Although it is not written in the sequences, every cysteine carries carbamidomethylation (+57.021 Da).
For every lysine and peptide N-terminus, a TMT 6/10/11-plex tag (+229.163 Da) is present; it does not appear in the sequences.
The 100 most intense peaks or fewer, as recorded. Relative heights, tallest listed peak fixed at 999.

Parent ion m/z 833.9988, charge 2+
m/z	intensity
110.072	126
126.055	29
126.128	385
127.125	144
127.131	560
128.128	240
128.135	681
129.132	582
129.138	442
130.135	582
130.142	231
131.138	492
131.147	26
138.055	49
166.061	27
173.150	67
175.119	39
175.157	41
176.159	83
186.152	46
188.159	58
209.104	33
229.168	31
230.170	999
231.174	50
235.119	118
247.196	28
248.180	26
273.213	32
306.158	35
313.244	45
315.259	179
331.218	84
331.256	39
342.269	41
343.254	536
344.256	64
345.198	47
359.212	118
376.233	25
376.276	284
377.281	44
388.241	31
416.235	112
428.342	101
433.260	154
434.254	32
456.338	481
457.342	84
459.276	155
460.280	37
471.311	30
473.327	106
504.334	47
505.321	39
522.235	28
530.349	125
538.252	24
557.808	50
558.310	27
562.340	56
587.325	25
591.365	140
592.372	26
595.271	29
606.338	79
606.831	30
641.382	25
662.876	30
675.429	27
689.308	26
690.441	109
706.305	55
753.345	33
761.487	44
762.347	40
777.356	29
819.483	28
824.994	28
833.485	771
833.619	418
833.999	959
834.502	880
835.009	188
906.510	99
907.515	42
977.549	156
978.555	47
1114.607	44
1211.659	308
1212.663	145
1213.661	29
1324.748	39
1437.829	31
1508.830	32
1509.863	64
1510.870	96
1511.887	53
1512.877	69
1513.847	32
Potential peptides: {"LLPHASEVSQK": "99%"}
Mods: only the fixed ones; Theoretical neutral mass: 1665.9820 Da; Mass error: +0.7 ppm; Bonds covered: 10 of 10; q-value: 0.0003
Peak labels: y1+ (376.276) | y2+ (504.334) | y3+ (591.365) | y5+ (819.483) | y6+ (906.510) | y8+ (1114.607) | y8++ (557.808) | y9+ (1211.659) | y9++ (606.338) | y10+ (1324.748) | y10++ (662.876) | b1+ (343.254) | b2+ (456.338) | b4+ (690.441) | b5+ (761.487) | b7+ (977.549) | a1+ (315.259) | a2+ (428.342) | parent-H2O++ (824.994) | parent++ (833.999) | internal HA (209.104) | internal PH (235.119) | internal PHA (306.158) | internal PHASE (522.235) | Imm-H (110.072) | tag ion (230.170) | tag reporter (126.128) | tag reporter (127.125) | tag reporter (127.131) | tag reporter (128.128) | tag reporter (128.135) | tag reporter (129.132) | tag reporter (129.138) | tag reporter (130.135) | tag reporter (130.142) | tag reporter (131.138) | tag reporter (131.147) | tag ion iso1 (231.174) | b1+ iso1 (344.256) | y1+ iso1 (377.281) | b2+ iso1 (457.342) | y8++ iso1 (558.310) | y3+ iso1 (592.372) | parent++ iso1 (834.502) | parent++ iso2 (835.009) | y6+ iso1 (907.515) | b7+ iso1 (978.555) | y9+ iso1 (1212.663) | y9+ iso2 (1213.661)

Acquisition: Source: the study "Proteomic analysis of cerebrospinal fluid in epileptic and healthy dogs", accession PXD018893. The origin of the sample is Canis lupus familiaris. Cerebrospinal fluid proteomes of healthy dogs, dogs with idiopathic epilepsy with or without antiepileptic medication, and dogs with seizures due to structural brain abnormalities were compared. Individual samples were TMT-labelled and multiplexed with a pooled internal standard. Experimental condition: material: cerebrospinal fluid. Proteins were proteolysed with trypsin. The experiment used Q Exactive Plus as its mass spectrometer.